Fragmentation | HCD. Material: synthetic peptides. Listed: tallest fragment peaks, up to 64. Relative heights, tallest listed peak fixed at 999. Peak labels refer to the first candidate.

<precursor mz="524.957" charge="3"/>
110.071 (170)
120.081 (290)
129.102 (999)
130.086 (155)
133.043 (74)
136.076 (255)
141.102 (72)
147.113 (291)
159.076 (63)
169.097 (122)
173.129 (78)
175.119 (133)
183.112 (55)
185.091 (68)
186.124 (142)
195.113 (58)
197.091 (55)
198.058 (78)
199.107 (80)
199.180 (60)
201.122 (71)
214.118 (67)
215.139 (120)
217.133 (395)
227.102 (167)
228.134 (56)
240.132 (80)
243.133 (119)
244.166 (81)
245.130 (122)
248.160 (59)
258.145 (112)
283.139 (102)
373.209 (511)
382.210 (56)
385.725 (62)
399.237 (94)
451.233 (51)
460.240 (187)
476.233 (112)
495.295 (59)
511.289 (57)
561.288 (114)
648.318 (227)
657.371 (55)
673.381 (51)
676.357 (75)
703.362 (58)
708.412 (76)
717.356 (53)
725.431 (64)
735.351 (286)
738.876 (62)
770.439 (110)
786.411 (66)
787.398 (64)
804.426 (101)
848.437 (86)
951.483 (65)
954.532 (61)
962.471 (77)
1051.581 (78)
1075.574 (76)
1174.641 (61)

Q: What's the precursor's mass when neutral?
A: First m/z − 1.00728, then × 3: 1571.849 Da.

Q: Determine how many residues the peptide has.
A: The peptide has 15 residues.

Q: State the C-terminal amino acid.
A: Lysine [K].

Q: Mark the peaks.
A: 147.113 [y1 +K], 373.209 [y3 +PE], 460.240 [y4 +S], 561.288 [y5 +T], 648.318 [y6 +S], 735.351 [y7 +S], 848.437 [y8 +L], 962.471 [y9 +N], 1075.574 [y10 +L], 1174.641 [y11 +V], 214.118 [b2 +VN], 399.237 [b4 +GK], 725.431 [b7 +VLN], 129.102 [y1-H2O], 130.086 [y1-NH3], 258.145 [y2-H2O], 197.091 [b2-NH3], 382.210 [b4-NH3], 708.412 [b7-NH3], 186.124 [a2]

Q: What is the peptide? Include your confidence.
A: VNGKVLNLSSTSPEK
Confidence in the match: secure

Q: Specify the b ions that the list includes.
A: b2, b4 and b7.

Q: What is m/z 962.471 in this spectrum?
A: m/z 962.471 corresponds to y9, i.e. the last 9 residues (NLSSTSPEK), charge 1+.

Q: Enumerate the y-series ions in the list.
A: y1, y3, y4, y5, y6, y7, y8, y9, y10 and y11.